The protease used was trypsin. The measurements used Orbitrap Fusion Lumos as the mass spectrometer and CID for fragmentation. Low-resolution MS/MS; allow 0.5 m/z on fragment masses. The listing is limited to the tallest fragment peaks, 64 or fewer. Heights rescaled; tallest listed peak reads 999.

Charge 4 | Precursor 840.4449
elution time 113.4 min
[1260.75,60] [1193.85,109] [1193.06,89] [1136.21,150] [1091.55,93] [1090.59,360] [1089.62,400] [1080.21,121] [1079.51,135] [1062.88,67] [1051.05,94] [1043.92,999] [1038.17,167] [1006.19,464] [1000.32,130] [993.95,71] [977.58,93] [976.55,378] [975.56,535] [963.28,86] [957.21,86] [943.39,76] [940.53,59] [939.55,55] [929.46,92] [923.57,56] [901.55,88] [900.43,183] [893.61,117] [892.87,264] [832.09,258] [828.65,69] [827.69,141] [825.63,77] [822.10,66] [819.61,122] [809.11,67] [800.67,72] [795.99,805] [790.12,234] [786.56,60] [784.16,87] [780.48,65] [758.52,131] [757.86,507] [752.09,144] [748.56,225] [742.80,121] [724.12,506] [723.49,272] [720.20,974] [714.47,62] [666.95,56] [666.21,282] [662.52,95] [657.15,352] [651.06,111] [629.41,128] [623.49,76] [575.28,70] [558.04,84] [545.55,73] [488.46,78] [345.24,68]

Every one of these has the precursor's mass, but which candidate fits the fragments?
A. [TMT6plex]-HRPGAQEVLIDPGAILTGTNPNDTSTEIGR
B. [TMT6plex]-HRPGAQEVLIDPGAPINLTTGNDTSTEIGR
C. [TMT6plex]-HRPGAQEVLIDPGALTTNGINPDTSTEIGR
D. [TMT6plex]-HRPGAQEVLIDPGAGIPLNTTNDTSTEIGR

It is C, [TMT6plex]-HRPGAQEVLIDPGALTTNGINPDTSTEIGR.

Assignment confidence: 0.99
Peak labels: 345.24 [y3] | 488.46 [y9(2+)] | 545.55 [y10(2+)] | 575.28 [y5] | 629.41 [b16(3+)] | 662.52 [y6] | 666.21 [b10(2+)] | 720.20 [b19(3+)] | 723.49 [b11(2+)] | 748.56 [b5] | 757.86 [b20(3+)] | 800.67 [b13(2+)] | 892.87 [b15(2+)] | 943.39 [b16(2+)] | 975.56 [y9] | 976.55 [y9 13C] | 993.95 [b17(2+)] | 1051.05 [b18(2+)] | 1079.51 [b19(2+)] | 1089.62 [y10] | 1193.06 [b21(2+)]